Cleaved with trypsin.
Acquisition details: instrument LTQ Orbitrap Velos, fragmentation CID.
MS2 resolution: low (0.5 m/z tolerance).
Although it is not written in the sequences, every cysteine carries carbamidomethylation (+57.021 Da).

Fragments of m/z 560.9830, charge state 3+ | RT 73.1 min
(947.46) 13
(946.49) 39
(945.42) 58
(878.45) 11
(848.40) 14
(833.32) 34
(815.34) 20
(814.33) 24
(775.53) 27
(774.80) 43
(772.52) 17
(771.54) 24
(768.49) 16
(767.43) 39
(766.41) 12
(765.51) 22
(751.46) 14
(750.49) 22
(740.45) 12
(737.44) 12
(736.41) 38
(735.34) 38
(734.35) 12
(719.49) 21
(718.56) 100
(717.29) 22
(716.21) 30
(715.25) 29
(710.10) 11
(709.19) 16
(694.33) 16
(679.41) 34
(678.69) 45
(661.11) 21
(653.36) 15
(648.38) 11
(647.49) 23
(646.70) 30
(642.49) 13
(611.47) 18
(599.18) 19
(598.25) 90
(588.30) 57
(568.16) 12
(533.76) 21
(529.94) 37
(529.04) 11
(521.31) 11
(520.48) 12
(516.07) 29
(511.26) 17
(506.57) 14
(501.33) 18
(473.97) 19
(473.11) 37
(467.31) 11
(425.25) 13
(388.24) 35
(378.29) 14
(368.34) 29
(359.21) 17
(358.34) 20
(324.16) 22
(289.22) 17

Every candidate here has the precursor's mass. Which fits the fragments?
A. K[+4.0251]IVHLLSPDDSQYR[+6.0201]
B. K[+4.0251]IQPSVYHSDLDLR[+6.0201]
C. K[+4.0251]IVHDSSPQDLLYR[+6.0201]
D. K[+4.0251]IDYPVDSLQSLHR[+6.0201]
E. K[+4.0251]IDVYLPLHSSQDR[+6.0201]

E - K[+4.0251]IDVYLPLHSSQDR[+6.0201]. In terms of matched b and y ions, the counts are 3 for A, 4 for B, 4 for C, 6 for D and 16 for E.

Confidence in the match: almost certain, 99%
Peak assignments: y4 = 511.26, y5 = 598.25, y6 = 735.34, y7 = 848.40, y8 = 945.42, y8^2+ = 473.11, y9^2+ = 529.94, y10^2+ = 611.47, y12^2+ = 718.56, y13^2+ = 774.80, b7 = 833.32, y5 isotope = 599.18, y8 isotope = 946.49